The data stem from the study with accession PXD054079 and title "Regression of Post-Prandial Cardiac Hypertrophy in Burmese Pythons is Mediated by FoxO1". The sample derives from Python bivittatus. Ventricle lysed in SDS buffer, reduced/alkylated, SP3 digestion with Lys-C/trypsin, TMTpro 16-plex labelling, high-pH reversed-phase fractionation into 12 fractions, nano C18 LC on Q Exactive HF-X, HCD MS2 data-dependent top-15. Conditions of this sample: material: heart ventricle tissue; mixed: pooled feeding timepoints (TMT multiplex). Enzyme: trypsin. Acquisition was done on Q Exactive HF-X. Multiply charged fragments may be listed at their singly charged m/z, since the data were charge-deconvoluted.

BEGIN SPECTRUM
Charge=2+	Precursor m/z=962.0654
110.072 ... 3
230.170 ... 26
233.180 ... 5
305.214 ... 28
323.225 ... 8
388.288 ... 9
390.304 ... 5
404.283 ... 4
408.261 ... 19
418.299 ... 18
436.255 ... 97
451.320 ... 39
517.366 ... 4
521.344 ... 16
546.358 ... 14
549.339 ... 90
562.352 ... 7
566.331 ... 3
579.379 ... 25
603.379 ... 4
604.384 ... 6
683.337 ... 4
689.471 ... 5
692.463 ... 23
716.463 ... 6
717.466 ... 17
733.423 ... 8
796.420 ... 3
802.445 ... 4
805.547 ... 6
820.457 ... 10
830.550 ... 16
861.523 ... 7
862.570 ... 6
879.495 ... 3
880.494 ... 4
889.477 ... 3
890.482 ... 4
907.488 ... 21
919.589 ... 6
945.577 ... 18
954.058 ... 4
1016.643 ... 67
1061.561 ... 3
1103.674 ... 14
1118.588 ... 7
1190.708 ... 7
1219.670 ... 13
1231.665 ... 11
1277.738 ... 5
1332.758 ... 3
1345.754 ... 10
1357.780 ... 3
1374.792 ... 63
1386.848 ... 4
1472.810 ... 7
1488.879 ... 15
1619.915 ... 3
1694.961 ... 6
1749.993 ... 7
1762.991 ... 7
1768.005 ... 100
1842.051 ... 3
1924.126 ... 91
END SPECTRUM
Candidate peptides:
1) (tmtpro)-MLPSSSPGGLLQK(tmtpro), probability 0.99
Modified residues: a TMTpro tag on the N-terminus and a TMTpro tag on K13; Theoretical neutral mass: 1922.1156 Da; Cleavages seen: 12 of 12; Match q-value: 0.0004; Source protein: Xin actin-binding repeat-containing protein 2 (XIRP2, A0A9F2R0K0); Residues: 2613-2625; Organism: Python bivittatus
Assignments:
436.255  b1
549.339  b2
1016.643  y7
1374.792  y11
451.320  y1
305.214  tag ion
579.379  y2
692.463  y3
907.488  b6
408.261  a1
521.344  a2
1103.674  y8
1231.665  b10
820.457  b5
733.423  b4
1190.708  y9
562.352  y2-NH3
1472.810  b12
1118.588  b9
805.547  y4
862.570  y5
919.589  y6
1277.738  y10
802.445  b5-H2O
890.482  b6-H2O 13C
889.477  b6-H2O
566.331  int PGGLLQ
1061.561  b8
879.495  a6